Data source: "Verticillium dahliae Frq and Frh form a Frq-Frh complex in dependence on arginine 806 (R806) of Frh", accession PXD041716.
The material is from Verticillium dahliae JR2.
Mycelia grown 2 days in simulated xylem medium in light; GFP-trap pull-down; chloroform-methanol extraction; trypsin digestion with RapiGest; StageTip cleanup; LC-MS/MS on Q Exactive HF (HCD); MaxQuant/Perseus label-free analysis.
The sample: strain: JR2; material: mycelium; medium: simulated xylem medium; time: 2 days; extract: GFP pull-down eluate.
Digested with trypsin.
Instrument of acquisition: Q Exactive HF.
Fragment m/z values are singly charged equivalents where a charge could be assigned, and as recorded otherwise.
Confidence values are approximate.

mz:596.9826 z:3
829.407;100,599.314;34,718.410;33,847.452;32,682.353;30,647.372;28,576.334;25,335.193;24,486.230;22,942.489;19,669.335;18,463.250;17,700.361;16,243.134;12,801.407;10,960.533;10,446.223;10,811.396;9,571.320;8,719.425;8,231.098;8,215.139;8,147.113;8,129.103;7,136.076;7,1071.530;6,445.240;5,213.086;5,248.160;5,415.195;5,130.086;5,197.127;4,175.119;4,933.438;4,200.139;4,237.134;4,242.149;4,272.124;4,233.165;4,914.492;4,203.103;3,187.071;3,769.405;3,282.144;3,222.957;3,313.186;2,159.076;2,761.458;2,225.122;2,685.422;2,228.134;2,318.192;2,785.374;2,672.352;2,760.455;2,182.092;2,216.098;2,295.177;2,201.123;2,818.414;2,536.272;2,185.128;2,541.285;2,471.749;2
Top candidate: REEAITELEAAIQSTK (99%)
Elemental formula: C75H129N21O29; Monoisotopic mass: 1787.9265 Da; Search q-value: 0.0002; Protein: Tetratricopeptide SHNi-TPR domain-containing protein (BJF96_g7130, A0A2J8BY16); Location: 355-370; Protein's organism: Verticillium dahliae; Peptide ends: one end was not made by the enzyme
Assignments: 129.10 y1-H2O, 130.09 y1-NH3, 147.11 y1, 185.13 int(AI), 197.13 int(IT-H2O), 203.10 int(TE-CO), 213.09 int(TE-H2O), 215.14 int(IT), 216.10 int(QS), 225.12 int(EL-H2O), 231.10 int(TE), 242.15 int(IQ), 243.13 int(EL), 248.16 y2, 272.12 int(EAA), 313.19 int(AIQ), 335.19 y3, 415.20 b3, 445.24 y4-H2O, 446.22 y4-NH3, 463.25 y4, 471.75 b8++, 486.23 b4, 536.27 b9++, 571.32 a5, 576.33 y5, 599.31 b5, 647.37 y6, 682.35 b6-H2O, 700.36 b6, 718.41 y7, 801.41 a7, 811.40 b7-H2O, 829.41 b7, 847.45 y8, 914.49 a8, 942.49 b8, 960.53 y9, 1071.53 b9